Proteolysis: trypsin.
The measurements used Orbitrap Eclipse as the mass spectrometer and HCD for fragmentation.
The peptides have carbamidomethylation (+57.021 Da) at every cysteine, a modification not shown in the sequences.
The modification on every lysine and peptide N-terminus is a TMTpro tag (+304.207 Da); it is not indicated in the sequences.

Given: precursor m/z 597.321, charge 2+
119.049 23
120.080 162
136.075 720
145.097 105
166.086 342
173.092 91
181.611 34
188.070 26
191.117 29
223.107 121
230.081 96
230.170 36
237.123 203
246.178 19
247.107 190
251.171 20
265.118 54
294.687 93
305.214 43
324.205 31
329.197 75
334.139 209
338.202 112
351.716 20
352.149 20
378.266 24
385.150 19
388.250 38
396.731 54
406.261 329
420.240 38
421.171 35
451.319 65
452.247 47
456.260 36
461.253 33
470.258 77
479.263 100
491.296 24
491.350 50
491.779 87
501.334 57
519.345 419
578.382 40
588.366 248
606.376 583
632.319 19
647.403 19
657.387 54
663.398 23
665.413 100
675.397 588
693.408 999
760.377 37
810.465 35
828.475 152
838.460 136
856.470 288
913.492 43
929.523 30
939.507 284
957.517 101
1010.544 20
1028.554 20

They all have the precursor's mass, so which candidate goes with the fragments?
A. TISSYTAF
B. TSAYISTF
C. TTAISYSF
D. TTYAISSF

Candidate A. Matched b and y ions stand at 9 for A, 3 for B, 3 for C and 3 for D.

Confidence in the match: 99%
Matched peaks: imm. F (120.080), imm. Y (136.075), TA-CO internal (145.097), y1 (166.086), TA internal (173.092), y2 (237.123), YT-H2O internal (247.107), YT internal (265.118), whole tag (305.214), SYT-H2O internal (334.139), SYT internal (352.149), a1 (378.266), b1 (406.261), a2 (491.350), b2-H2O (501.334), b2 (519.345), a3 (578.382), b3-H2O (588.366), b3 (606.376), a4 (665.413), b4-H2O (675.397), b4 (693.408), a5 (828.475), b5-H2O (838.460), b5 (856.470), a6 (929.523), b6-H2O (939.507), b6 (957.517), b7-H2O (1010.544), b7 (1028.554)